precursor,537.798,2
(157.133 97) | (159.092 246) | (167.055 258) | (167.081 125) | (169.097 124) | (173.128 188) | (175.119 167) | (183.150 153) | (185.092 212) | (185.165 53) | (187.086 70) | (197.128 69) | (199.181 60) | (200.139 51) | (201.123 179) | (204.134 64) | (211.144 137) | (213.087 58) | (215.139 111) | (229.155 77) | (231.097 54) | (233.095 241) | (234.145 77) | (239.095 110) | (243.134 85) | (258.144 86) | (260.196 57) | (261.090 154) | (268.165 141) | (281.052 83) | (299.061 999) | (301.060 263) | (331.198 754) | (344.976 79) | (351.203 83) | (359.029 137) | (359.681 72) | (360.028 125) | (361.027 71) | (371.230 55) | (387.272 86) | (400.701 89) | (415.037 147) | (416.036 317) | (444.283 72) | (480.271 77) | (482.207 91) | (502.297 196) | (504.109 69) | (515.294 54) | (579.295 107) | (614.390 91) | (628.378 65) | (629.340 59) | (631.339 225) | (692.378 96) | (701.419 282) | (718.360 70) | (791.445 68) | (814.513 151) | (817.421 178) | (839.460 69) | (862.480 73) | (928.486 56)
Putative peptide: EMLSGLIPSK
Confidence: 0.99
Molecular formula: C47H83N11O15S | Explained intensity: 22% | Cleavages seen: 7 of 9 | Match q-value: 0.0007 | Organism: Aquifex aeolicus | Observed mass: 1073.581 Da | Stretches of unproven order: E1-M2, G5-L6
Matched peaks:
| m/z | ion |
|---|---|
| 233.095 | a2+ |
| 234.145 | y2+ |
| 258.144 | internal-LSG |
| 261.090 | b2+ |
| 331.198 | y3+ |
| 371.230 | internal-LSGL |
| 444.283 | y4+ |
| 614.390 | y6+ |
| 701.419 | y7+ |
| 814.513 | y8+ |
| 928.486 | b9+ |

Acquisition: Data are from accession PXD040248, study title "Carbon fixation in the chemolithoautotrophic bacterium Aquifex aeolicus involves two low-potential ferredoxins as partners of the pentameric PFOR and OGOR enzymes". Species of origin: Aquifex aeolicus. Sample conditions: strain: VF5; material: cells; medium: SME mineral medium with thiosulfate under H2/CO2; time: late exponential phase; extract: total protein extract (5% SDS), S-Trap digestion. Proteolysis: trypsin. The fragmentation method was HCD, and the measurements were made on Q Exactive.